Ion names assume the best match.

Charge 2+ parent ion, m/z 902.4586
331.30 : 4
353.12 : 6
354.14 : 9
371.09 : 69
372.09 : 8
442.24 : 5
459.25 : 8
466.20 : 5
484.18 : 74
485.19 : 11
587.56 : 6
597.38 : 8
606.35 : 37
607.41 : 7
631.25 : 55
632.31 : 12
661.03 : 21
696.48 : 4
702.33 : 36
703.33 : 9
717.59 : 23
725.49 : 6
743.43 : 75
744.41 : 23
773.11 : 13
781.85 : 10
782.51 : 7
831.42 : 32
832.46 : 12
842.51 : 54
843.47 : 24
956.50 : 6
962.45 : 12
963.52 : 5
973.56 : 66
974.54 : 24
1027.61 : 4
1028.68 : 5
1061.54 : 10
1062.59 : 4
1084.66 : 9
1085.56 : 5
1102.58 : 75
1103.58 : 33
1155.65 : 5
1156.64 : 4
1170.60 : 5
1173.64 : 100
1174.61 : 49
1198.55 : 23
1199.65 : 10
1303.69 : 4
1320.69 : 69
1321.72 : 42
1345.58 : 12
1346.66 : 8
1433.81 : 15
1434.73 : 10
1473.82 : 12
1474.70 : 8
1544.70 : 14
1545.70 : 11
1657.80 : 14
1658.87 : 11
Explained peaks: y10+ at 1173.64; y9+ at 1102.58; y6+ at 743.43; b4+ at 484.18; y11+ at 1320.69; b3+ at 371.09; y8+ at 973.56; b5+ at 631.25; y7+ at 842.51; y10+ isotope at 1174.61; y11+ isotope at 1321.72; y5+ at 606.35; b6+ at 702.33; y9+ isotope at 1103.58; b7+ at 831.42; y7+ isotope at 843.47; y8+ isotope at 974.54; b10+ at 1198.55; y12++ at 717.59; y6+ isotope at 744.41; y11++ at 661.03; y12+ at 1433.81; b14+ at 1657.80; b13+ at 1544.70; b13++ or y13-H2O++ at 773.11; b8+ at 962.45; b5+ isotope at 632.31; b12+ at 1473.82; b7+ isotope at 832.46; b11+ at 1345.58; b13+ isotope at 1545.70; b4+ isotope at 485.19; b14+ isotope at 1658.87; b9+ at 1061.54; y12+ isotope at 1434.73; b10+ isotope at 1199.65; y13++ at 781.85; b6+ isotope at 703.33; y9-H2O+ at 1084.66; b3-NH3+ at 354.14; b11+ isotope at 1346.66; b12+ isotope at 1474.70; y4+ at 459.25; b3+ isotope at 372.09; y5+ isotope at 607.41; b3-H2O+ at 353.12; y10++ at 587.56; y8-NH3+ at 956.50; y6-H2O+ at 725.49; a10+ at 1170.60; y4-NH3+ at 442.24; b8+ isotope at 963.52; b4-H2O+ at 466.20; y10-H2O+ at 1155.65; y3+ at 331.30; b9+ isotope at 1062.59; y11-NH3+ at 1303.69
Interpretation: [+27.9949]-NVELFAEMVHFQALK (prob. 0.90)
Molecular formula: C83H126N20O23S | Error: +0.1 ppm | Intensity explained: 97% | Cleavages seen: 13 of 14 | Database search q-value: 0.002 | Observed mass: 1802.903 Da | Stretches of unproven order: N1-V2

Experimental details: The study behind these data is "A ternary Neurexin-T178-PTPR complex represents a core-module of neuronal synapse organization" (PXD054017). The study's record names Mus musculus and Rattus norvegicus. Sample conditions: material: brain membrane fraction; genotype: NRX3 knockout; treatment: affinity purification with anti-NRX3; method: Orbitrap Elite, CID top10. The peptides result from digestion with trypsin. These are CID spectra. The fragment scans are low resolution (about ±0.5 m/z).